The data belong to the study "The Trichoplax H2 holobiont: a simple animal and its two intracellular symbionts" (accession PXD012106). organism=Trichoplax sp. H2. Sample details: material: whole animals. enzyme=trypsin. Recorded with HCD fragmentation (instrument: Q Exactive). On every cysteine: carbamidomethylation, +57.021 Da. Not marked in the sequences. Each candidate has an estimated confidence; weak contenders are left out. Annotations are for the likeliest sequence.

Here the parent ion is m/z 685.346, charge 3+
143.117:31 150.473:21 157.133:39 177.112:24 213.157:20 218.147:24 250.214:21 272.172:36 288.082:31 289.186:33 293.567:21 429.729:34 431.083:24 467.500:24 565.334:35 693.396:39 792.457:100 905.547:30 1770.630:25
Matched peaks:
y2	218.147
b3	288.082
y3	289.186
y5	565.334
y6	693.396
y7	792.457
y8	905.547
Suggested sequence: DGDFCLAEGIAIVQYLAAK (confidence 0.90)
Theoretical neutral mass: 2053.0190 Da
Intensity explained: 48%
Cleavages seen: 7 of 18
Measured neutral mass: 2053.016 Da